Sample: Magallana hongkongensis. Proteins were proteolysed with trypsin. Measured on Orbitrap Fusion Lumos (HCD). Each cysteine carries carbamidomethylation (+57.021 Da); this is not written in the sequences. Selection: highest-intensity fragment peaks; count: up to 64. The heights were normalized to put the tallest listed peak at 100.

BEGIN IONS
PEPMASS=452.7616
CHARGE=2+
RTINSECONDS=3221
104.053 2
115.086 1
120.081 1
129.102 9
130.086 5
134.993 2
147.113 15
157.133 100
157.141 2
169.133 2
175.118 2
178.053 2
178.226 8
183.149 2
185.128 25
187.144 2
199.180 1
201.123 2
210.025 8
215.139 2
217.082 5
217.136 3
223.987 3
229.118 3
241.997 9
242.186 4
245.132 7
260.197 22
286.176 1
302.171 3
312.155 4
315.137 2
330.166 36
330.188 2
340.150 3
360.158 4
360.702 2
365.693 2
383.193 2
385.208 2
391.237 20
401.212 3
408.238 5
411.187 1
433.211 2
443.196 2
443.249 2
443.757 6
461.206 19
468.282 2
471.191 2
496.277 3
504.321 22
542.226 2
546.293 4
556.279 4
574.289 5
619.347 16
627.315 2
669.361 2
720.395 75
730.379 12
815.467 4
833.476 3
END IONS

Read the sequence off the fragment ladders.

The 2+ precursor ion, m/z 452.7616, has neutral mass 903.509 Da.

Series: y; read from: C-terminus; start: water plus a proton (19.018):
y1 147.113: +128.095 = K
y2 260.197: +113.084 = L/I
y3 391.237: +131.040 = M
y4 504.321: +113.084 = L/I
y5 619.347: +115.026 = D
y6 720.395: +101.048 = T
y7 833.476: +113.081 = L/I
Step from the final y ion to the whole peptide (MH+): 71.04 = A

Take a proton (1.007) as the start and read the b series from the N-terminus:
b2 185.128: +184.121 = a gap that could be A + L/I
b3 286.176: +101.048 = T

So the match is ALTDIMLK, and its mass works out to 903.510 Da. Note that the steps do not separate L from I.

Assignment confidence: 0.99
Peak annotations: [(104.053, "imm. M"), (129.102, "y1-18"), (130.086, "y1-17"), (147.113, "y1"), (157.133, "a2"), (185.128, "b2"), (187.144, "int LT-28"), (201.123, "int DI-28"), (215.139, "int LT"), (217.082, "int TD"), (217.136, "int IM-28"), (229.118, "int DI"), (242.186, "y2-18"), (245.132, "int IM"), (260.197, "y2"), (286.176, "b3"), (312.155, "int LTD-18"), (330.166, "int LTD"), (360.158, "int DIM"), (360.702, "y6^2"), (383.193, "b4-18"), (391.237, "y3"), (408.238, "y7-18^2"), (443.249, "int LTDI"), (443.757, "parent-18^2"), (461.206, "int TDIM"), (496.277, "b5-18"), (504.321, "y4"), (619.347, "y5"), (627.315, "b6-18"), (720.395, "y6"), (815.467, "y7-18"), (833.476, "y7")]